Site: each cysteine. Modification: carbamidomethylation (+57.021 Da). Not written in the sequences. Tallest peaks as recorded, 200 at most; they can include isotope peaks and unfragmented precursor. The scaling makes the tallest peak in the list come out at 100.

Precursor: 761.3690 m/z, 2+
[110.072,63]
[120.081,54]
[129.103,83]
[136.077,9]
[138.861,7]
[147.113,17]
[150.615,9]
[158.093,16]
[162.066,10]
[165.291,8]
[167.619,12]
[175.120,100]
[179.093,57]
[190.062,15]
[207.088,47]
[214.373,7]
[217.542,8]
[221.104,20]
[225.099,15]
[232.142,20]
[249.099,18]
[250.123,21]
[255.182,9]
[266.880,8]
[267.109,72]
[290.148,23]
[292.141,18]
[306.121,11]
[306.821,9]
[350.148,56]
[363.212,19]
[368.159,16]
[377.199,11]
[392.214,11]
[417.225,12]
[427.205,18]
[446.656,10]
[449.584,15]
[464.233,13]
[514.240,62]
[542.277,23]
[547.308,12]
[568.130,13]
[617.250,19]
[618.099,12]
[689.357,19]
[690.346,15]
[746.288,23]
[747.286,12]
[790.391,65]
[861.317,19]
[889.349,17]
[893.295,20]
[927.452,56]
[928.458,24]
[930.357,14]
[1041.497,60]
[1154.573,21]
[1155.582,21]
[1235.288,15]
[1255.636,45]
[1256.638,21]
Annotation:
mz,ion
175.120,y1 +R
232.142,y2 +G
542.277,y4 +FY
790.391,y6 +TF
927.452,y7 +H
464.233,y7++
1041.497,y8 +N
1154.573,y9 +L
1255.636,y10 +T
267.109,b2 +(ac)-SH
368.159,b3 +T
158.093,y1-NH3
249.099,b2-H2O
350.148,b3-H2O
110.072,H immonium
120.081,F immonium
136.077,Y immonium
928.458,y7 isotope
1155.582,y9 isotope
1256.638,y10 isotope
Rank 1: (ac)-SHTLNHTFFYGR - 99%
Modified residues: acetylation on the N-terminus
Molecular formula: C70H96N20O19
Mass error: +4.9 ppm
Matched intensity: 50%
Bond coverage: 8 of 11
Source protein: Zinc finger FYVE domain-containing protein 1 (ZFYVE1, Q9HBF4)
Location: 194-205
Protein's organism: Homo sapiens
Order not fixed by the main ion series: S1-H2, T7-F8, F9-Y10

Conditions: Taxon: Homo sapiens. Peptides were produced with trypsin as the protease. The fragments were produced by HCD.